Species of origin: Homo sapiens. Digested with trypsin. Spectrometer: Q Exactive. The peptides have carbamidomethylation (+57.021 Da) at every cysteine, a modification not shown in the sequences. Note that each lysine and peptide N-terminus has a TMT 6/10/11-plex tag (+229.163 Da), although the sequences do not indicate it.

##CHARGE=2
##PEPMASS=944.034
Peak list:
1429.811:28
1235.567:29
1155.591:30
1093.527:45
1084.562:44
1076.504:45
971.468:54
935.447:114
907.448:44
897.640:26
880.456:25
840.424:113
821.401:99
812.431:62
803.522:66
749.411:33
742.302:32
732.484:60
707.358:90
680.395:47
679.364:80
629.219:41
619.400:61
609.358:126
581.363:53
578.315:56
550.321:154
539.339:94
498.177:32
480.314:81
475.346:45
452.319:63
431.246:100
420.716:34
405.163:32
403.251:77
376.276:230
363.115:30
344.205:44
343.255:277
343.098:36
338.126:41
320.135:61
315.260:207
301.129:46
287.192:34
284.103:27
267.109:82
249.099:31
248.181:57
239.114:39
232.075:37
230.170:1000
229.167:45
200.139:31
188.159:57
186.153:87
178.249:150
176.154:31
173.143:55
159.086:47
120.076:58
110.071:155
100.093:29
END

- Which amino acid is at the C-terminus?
  K (lysine).

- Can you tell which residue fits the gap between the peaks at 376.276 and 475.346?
  The distance between the peaks is 99.070, which fits the residue mass of valine (V), 99.068.

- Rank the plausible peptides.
  #1 IHEACMLALGSVK, 99%

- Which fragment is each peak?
  230.170 intact tag; 343.255 b1; 376.276 y1; 315.260 a1; 110.071 imm H; 609.358 b3; 840.424 b5; 480.314 b2; 803.522 y6; 452.319 a2; 812.431 a5; 619.400 y4; 732.484 y5; 971.468 b6; 581.363 a3; 680.395 b4; 475.346 y2; 498.177 internal-HEAC; 405.163 internal-CML; 1155.591 b8; 363.115 internal-ACM

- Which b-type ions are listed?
  b1, b2, b3, b4, b5, b6 and b8.